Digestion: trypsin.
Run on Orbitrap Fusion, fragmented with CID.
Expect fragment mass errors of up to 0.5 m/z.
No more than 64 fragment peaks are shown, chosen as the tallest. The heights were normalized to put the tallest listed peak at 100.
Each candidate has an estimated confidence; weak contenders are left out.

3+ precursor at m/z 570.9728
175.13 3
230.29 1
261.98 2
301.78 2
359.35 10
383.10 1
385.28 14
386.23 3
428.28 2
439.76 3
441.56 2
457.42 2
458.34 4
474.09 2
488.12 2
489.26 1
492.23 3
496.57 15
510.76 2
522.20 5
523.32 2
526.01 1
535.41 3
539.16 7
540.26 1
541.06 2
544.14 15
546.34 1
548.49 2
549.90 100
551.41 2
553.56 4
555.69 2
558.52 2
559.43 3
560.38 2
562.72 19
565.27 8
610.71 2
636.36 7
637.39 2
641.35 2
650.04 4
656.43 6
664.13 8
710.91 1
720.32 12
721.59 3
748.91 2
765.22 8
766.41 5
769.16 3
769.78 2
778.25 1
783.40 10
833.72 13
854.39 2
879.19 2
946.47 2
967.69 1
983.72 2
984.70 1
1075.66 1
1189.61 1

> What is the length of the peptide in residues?
12 residues long.

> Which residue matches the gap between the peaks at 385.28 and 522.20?
The gap equals 136.92 and corresponds to histidine (H), which has a residue mass of 137.06.

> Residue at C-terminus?
It is arginine (R).

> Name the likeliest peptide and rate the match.
[TMT6plex]-M[Oxidation]DLDLIENHPLR
Confidence in the match: near certain

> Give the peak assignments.
y1 (175.13) | y3 (385.28) | y4 (522.20) | y5 (636.36) | y7²⁺ (439.76) | y8²⁺ (496.57) | b2 (492.23) | b4 (720.32) | b6 (946.47) | b8 (1189.61) | b9²⁺ (664.13) | b11²⁺ (769.16) | p-H2O³⁺ (565.27) | y3 13C (386.23) | y4 13C (523.32) | y5 13C (637.39)

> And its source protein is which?
phenylalanine--tRNA ligase (PAPYR_1320, A0ABQ8UX44), residues 486 to 497.

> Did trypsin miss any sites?
No missed sites.

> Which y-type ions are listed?
y1, y3, y4, y5, y7 and y8.

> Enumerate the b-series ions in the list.
b2, b4, b6, b8, b9 and b11.